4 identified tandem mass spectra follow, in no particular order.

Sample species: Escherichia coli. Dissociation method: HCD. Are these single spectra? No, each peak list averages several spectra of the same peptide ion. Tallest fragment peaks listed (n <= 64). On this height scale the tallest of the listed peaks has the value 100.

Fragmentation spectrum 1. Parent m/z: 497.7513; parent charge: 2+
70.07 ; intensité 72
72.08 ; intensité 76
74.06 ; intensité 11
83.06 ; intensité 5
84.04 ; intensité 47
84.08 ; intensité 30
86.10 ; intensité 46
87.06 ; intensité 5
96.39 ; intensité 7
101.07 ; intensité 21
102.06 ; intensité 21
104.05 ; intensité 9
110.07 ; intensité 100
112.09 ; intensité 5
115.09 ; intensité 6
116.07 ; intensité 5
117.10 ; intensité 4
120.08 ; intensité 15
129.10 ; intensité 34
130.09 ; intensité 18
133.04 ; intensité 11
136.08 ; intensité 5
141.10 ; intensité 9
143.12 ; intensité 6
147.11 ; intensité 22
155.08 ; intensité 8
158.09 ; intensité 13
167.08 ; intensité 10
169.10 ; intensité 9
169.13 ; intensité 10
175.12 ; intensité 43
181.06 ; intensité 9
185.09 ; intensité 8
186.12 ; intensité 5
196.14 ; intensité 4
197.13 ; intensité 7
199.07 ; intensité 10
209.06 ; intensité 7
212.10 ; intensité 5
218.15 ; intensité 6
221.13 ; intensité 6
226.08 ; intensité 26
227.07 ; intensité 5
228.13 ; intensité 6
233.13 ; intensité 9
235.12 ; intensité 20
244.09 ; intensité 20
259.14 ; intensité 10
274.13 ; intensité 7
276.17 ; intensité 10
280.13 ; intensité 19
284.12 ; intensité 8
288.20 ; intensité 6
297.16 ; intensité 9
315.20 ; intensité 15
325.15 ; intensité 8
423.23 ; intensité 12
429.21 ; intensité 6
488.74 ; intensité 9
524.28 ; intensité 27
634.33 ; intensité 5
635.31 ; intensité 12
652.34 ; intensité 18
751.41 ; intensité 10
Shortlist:
1) ENVQTFTR 99%
Modified residues: none
Calculated mass: 993.4880 Da
Bonds covered: 6 of 7
Residues whose order the peaks leave open: E1-N2
Annotated peaks:
70.07 ; intensité 72 ?
72.08 ; intensité 76 imm(V)
74.06 ; intensité 11 imm(T)
83.06 ; intensité 5 ?
84.04 ; intensité 47 imm(E-H2O)
84.08 ; intensité 30 ?
86.10 ; intensité 46 ?
87.06 ; intensité 5 imm(N)
96.39 ; intensité 7 ?
101.07 ; intensité 21 imm(Q)
102.06 ; intensité 21 a1
104.05 ; intensité 9 ?
110.07 ; intensité 100 ?
112.09 ; intensité 5 imm(R-NH3)
115.09 ; intensité 6 ?
116.07 ; intensité 5 ?
117.10 ; intensité 4 ?
120.08 ; intensité 15 imm(F)
129.10 ; intensité 34 ?
130.09 ; intensité 18 ?
133.04 ; intensité 11 ?
136.08 ; intensité 5 ?
141.10 ; intensité 9 ?
143.12 ; intensité 6 ?
147.11 ; intensité 22 ?
155.08 ; intensité 8 ?
158.09 ; intensité 13 y1-NH3
167.08 ; intensité 10 ?
169.10 ; intensité 9 ?
169.13 ; intensité 10 ?
175.12 ; intensité 43 y1
181.06 ; intensité 9 ?
185.09 ; intensité 8 ?
186.12 ; intensité 5 ?
196.14 ; intensité 4 ?
197.13 ; intensité 7 ?
199.07 ; intensité 10 ?
209.06 ; intensité 7 ?
212.10 ; intensité 5 ?
218.15 ; intensité 6 ?
221.13 ; intensité 6 ?
226.08 ; intensité 26 b2-H2O
227.07 ; intensité 5 b2-NH3
228.13 ; intensité 6 ?
233.13 ; intensité 9 ?
235.12 ; intensité 20 ?
244.09 ; intensité 20 b2
259.14 ; intensité 10 y2-NH3
274.13 ; intensité 7 ?
276.17 ; intensité 10 y2
280.13 ; intensité 19 ?
284.12 ; intensité 8 ?
288.20 ; intensité 6 ?
297.16 ; intensité 9 ?
315.20 ; intensité 15 ?
325.15 ; intensité 8 b3-H2O
423.23 ; intensité 12 y3
429.21 ; intensité 6 ?
488.74 ; intensité 9 ?
524.28 ; intensité 27 y4
634.33 ; intensité 5 y5-H2O
635.31 ; intensité 12 y5-NH3
652.34 ; intensité 18 y5
751.41 ; intensité 10 y6

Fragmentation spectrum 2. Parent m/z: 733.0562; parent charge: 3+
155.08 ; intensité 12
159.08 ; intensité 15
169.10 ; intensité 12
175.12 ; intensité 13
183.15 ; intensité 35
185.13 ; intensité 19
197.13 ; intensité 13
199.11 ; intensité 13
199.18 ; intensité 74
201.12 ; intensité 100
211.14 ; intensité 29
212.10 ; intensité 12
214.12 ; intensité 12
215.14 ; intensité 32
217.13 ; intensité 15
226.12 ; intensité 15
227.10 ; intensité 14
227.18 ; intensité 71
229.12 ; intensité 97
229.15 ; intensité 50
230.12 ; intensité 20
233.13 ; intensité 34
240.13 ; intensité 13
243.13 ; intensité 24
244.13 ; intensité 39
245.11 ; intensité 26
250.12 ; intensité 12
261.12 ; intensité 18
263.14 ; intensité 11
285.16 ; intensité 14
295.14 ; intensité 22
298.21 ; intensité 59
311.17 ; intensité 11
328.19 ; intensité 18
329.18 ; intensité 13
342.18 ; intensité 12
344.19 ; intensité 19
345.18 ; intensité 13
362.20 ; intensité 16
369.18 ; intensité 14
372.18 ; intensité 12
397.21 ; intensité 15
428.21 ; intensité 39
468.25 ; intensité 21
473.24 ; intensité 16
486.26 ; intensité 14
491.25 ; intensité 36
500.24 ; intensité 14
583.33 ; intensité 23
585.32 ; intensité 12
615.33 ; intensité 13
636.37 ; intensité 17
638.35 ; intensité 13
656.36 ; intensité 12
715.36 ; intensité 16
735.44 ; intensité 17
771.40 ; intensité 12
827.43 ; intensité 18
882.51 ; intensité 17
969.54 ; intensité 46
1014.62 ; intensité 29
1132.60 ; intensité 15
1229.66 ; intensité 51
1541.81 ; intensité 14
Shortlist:
1) DLVSAVAPTNPYSFVNYLVK 99%
Modified residues: none
Calculated mass: 2196.1467 Da
Bonds covered: 11 of 19
Residues whose order the peaks leave open: D1-L2, S4-A5, P8-N10, N16-K20
Annotated peaks:
155.08 ; intensité 12 ?
159.08 ; intensité 15 ?
169.10 ; intensité 12 ?
175.12 ; intensité 13 ?
183.15 ; intensité 35 ?
185.13 ; intensité 19 ?
197.13 ; intensité 13 ?
199.11 ; intensité 13 ?
199.18 ; intensité 74 ?
201.12 ; intensité 100 a2
211.14 ; intensité 29 ?
212.10 ; intensité 12 ?
214.12 ; intensité 12 ?
215.14 ; intensité 32 ?
217.13 ; intensité 15 ?
226.12 ; intensité 15 ?
227.10 ; intensité 14 ?
227.18 ; intensité 71 ?
229.12 ; intensité 97 b2
229.15 ; intensité 50 y2-NH3
230.12 ; intensité 20 ?
233.13 ; intensité 34 ?
240.13 ; intensité 13 ?
243.13 ; intensité 24 ?
244.13 ; intensité 39 ?
245.11 ; intensité 26 ?
250.12 ; intensité 12 ?
261.12 ; intensité 18 ?
263.14 ; intensité 11 ?
285.16 ; intensité 14 ?
295.14 ; intensité 22 ?
298.21 ; intensité 59 ?
311.17 ; intensité 11 ?
328.19 ; intensité 18 b3
329.18 ; intensité 13 internal-SAVA
342.18 ; intensité 12 ?
344.19 ; intensité 19 ?
345.18 ; intensité 13 ?
362.20 ; intensité 16 ?
369.18 ; intensité 14 ?
372.18 ; intensité 12 ?
397.21 ; intensité 15 b4-H2O
428.21 ; intensité 39 ?
468.25 ; intensité 21 b5-H2O
473.24 ; intensité 16 ?
486.26 ; intensité 14 b5
491.25 ; intensité 36 ?
500.24 ; intensité 14 ?
583.33 ; intensité 23 ?
585.32 ; intensité 12 b6
615.33 ; intensité 13 y10^2
636.37 ; intensité 17 y5
638.35 ; intensité 13 b7-H2O
656.36 ; intensité 12 b7
715.36 ; intensité 16 ?
735.44 ; intensité 17 y6
771.40 ; intensité 12 y13^2
827.43 ; intensité 18 ?
882.51 ; intensité 17 y7
969.54 ; intensité 46 y8
1014.62 ; intensité 29 ?
1132.60 ; intensité 15 y9
1229.66 ; intensité 51 y10
1541.81 ; intensité 14 y13

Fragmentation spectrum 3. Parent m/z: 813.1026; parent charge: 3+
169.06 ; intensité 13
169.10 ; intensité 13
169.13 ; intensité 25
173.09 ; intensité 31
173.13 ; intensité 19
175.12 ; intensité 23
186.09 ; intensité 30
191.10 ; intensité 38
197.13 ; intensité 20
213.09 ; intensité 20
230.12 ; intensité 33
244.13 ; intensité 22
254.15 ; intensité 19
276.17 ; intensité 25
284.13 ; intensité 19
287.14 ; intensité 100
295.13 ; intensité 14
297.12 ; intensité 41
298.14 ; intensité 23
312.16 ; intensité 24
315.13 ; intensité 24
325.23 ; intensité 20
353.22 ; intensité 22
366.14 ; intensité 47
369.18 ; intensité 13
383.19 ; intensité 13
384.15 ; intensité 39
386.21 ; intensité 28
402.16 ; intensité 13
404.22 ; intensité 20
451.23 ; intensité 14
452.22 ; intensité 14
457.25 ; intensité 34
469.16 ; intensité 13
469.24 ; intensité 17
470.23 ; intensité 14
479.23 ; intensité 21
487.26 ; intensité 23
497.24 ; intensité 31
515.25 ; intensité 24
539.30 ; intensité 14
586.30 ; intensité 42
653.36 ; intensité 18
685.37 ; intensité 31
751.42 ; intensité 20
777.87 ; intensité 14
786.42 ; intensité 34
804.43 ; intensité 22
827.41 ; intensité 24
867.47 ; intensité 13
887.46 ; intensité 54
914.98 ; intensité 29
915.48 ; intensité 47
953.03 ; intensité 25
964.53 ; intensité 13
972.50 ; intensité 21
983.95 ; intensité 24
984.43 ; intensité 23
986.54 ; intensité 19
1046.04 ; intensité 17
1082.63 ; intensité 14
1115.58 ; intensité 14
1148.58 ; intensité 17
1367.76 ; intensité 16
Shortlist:
1) EGQSLPVGVGQPTLKVDNLTVGGTA 90%
Modified residues: none
Calculated mass: 2436.2860 Da
Bonds covered: 6 of 24
Residues whose order the peaks leave open: E1-Q3, P6-V9, G10-T20, V21-G23, T24-A25
Annotated peaks:
169.06 ; intensité 13 b2-H2O
169.10 ; intensité 13 ?
169.13 ; intensité 25 ?
173.09 ; intensité 31 y2-H2O
173.13 ; intensité 19 ?
175.12 ; intensité 23 ?
186.09 ; intensité 30 ?
191.10 ; intensité 38 y2
197.13 ; intensité 20 ?
213.09 ; intensité 20 ?
230.12 ; intensité 33 y3-H2O
244.13 ; intensité 22 ?
254.15 ; intensité 19 internal-PVG
276.17 ; intensité 25 ?
284.13 ; intensité 19 ?
287.14 ; intensité 100 a3
295.13 ; intensité 14 ?
297.12 ; intensité 41 b3-H2O
298.14 ; intensité 23 ?
312.16 ; intensité 24 ?
315.13 ; intensité 24 b3
325.23 ; intensité 20 ?
353.22 ; intensité 22 internal-PVGV
366.14 ; intensité 47 ?
369.18 ; intensité 13 ?
383.19 ; intensité 13 ?
384.15 ; intensité 39 b4-H2O
386.21 ; intensité 28 y5-H2O
402.16 ; intensité 13 b4
404.22 ; intensité 20 y5
451.23 ; intensité 14 ?
452.22 ; intensité 14 ?
457.25 ; intensité 34 ?
469.16 ; intensité 13 ?
469.24 ; intensité 17 ?
470.23 ; intensité 14 ?
479.23 ; intensité 21 ?
487.26 ; intensité 23 y6-H2O
497.24 ; intensité 31 b5-H2O
515.25 ; intensité 24 b5
539.30 ; intensité 14 ?
586.30 ; intensité 42 ?
653.36 ; intensité 18 ?
685.37 ; intensité 31 ?
751.42 ; intensité 20 ?
777.87 ; intensité 14 ?
786.42 ; intensité 34 ?
804.43 ; intensité 22 ?
827.41 ; intensité 24 ?
867.47 ; intensité 13 b9
887.46 ; intensité 54 ?
914.98 ; intensité 29 ?
915.48 ; intensité 47 ?
953.03 ; intensité 25 y20-H2O^2
964.53 ; intensité 13 ?
972.50 ; intensité 21 ?
983.95 ; intensité 24 ?
984.43 ; intensité 23 ?
986.54 ; intensité 19 ?
1046.04 ; intensité 17 ?
1082.63 ; intensité 14 ?
1115.58 ; intensité 14 ?
1148.58 ; intensité 17 ?
1367.76 ; intensité 16 y14-H2O

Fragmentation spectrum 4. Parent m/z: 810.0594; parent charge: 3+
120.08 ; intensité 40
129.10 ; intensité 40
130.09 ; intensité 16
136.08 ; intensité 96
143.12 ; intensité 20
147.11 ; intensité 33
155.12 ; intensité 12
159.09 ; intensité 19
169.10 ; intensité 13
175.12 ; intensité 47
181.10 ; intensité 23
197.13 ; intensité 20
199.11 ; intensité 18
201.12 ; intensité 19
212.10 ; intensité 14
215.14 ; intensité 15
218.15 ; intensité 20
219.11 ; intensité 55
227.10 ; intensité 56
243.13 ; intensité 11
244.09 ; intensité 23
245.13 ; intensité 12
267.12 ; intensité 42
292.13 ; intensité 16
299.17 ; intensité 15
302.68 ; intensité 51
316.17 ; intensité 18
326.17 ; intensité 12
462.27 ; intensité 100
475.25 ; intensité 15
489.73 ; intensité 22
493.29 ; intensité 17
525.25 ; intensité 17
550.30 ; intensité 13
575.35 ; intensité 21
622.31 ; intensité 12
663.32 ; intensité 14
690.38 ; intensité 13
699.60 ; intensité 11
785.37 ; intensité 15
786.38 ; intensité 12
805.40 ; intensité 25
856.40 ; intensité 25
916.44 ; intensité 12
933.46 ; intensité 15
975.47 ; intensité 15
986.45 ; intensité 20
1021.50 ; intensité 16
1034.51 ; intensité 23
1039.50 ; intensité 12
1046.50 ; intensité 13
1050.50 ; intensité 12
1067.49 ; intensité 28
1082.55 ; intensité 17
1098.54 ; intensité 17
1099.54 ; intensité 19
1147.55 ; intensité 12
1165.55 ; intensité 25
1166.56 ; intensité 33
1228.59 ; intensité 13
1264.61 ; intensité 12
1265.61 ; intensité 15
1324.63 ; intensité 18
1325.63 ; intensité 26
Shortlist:
1) E(pyro)HLGLC(cam)QASAVVM(ox)TQDDLPFAK 90%
Modified residues: cyclisation to pyroglutamate on E1, carbamidomethylation on C6 and oxidation on M13
Calculated mass: 2427.1563 Da
Bonds covered: 10 of 21
Residues whose order the peaks leave open: E1-S9, V11-M13, P19-F20
Annotated peaks:
120.08 ; intensité 40 imm(F)
129.10 ; intensité 40 y1-H2O
130.09 ; intensité 16 y1-NH3
136.08 ; intensité 96 ?
143.12 ; intensité 20 ?
147.11 ; intensité 33 y1
155.12 ; intensité 12 ?
159.09 ; intensité 19 ?
169.10 ; intensité 13 ?
175.12 ; intensité 47 ?
181.10 ; intensité 23 ?
197.13 ; intensité 20 ?
199.11 ; intensité 18 ?
201.12 ; intensité 19 y2-NH3
212.10 ; intensité 14 ?
215.14 ; intensité 15 ?
218.15 ; intensité 20 y2
219.11 ; intensité 55 ?
227.10 ; intensité 56 ?
243.13 ; intensité 11 ?
244.09 ; intensité 23 ?
245.13 ; intensité 12 ?
267.12 ; intensité 42 ?
292.13 ; intensité 16 ?
299.17 ; intensité 15 ?
302.68 ; intensité 51 ?
316.17 ; intensité 18 internal-PFA
326.17 ; intensité 12 internal-DLP
462.27 ; intensité 100 y4
475.25 ; intensité 15 ?
489.73 ; intensité 22 b9^2
493.29 ; intensité 17 ?
525.25 ; intensité 17 b10^2
550.30 ; intensité 13 ?
575.35 ; intensité 21 y5
622.31 ; intensité 12 ?
663.32 ; intensité 14 ?
690.38 ; intensité 13 y6
699.60 ; intensité 11 ?
785.37 ; intensité 15 ?
786.38 ; intensité 12 ?
805.40 ; intensité 25 y7
856.40 ; intensité 25 ?
916.44 ; intensité 12 y8-NH3
933.46 ; intensité 15 y8
975.47 ; intensité 15 ?
986.45 ; intensité 20 ?
1021.50 ; intensité 16 ?
1034.51 ; intensité 23 y9
1039.50 ; intensité 12 ?
1046.50 ; intensité 13 ?
1050.50 ; intensité 12 ?
1067.49 ; intensité 28 ?
1082.55 ; intensité 17 ?
1098.54 ; intensité 17 ?
1099.54 ; intensité 19 ?
1147.55 ; intensité 12 ?
1165.55 ; intensité 25 ?
1166.56 ; intensité 33 ?
1228.59 ; intensité 13 ?
1264.61 ; intensité 12 ?
1265.61 ; intensité 15 ?
1324.63 ; intensité 18 ?
1325.63 ; intensité 26 ?